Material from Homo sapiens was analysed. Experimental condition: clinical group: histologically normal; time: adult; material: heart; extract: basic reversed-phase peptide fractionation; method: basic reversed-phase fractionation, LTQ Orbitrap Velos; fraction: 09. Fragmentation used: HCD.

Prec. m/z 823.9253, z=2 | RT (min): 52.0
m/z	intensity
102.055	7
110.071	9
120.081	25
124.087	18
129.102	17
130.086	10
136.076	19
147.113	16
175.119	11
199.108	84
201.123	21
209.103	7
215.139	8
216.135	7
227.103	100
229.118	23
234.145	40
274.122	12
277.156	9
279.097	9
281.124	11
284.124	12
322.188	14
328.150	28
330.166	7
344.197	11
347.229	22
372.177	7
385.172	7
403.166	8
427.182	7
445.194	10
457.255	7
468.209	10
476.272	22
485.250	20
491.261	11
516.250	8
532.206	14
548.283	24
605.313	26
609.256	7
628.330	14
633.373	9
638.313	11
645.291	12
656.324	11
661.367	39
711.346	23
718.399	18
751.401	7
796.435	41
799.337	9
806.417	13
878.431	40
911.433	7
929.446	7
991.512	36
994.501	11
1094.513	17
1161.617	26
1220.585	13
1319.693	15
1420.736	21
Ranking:
- PETGTGLLC[+57.0215]IEELSK, 99%
Molecular formula: C70H119N17O26S
Calculated monoisotopic mass: 1645.8233 Da
Precursor mass error: +7.7 ppm
Matched intensity: 60%
Cleavages seen: 12 of 14
Source protein: Myomesin-3 (MYOM3, Q5VTT5)
Residues: 1167-1181
Species: Homo sapiens
Ion assignments: E immonium 102.055; y1-H2O+ 129.102; y1-NH3+ 130.086; y1+ 147.113; a2+ 199.108; LS internal 201.123; y2-H2O+ 216.135; b2+ 227.103; y2+ 234.145; LC[+57.0215] internal 274.122; b3+ 328.150; ELS internal 330.166; y3+ 347.229; IEE internal 372.177; b4+ 385.172; C[+57.0215]IE internal 403.166; b5-H2O+ 468.209; y4+ 476.272; LC[+57.0215]IE internal 516.250; C[+57.0215]IEE internal 532.206; y5+ 605.313; a7+ 628.330; b7-H2O+ 638.313; b7+ 656.324; y6+ 718.399; b8-H2O+ 751.401; y7+ 878.431; b9-H2O+ 911.433; b9+ 929.446; y8+ 991.512; y10+ 1161.617; y12+ 1319.693; y13+ 1420.736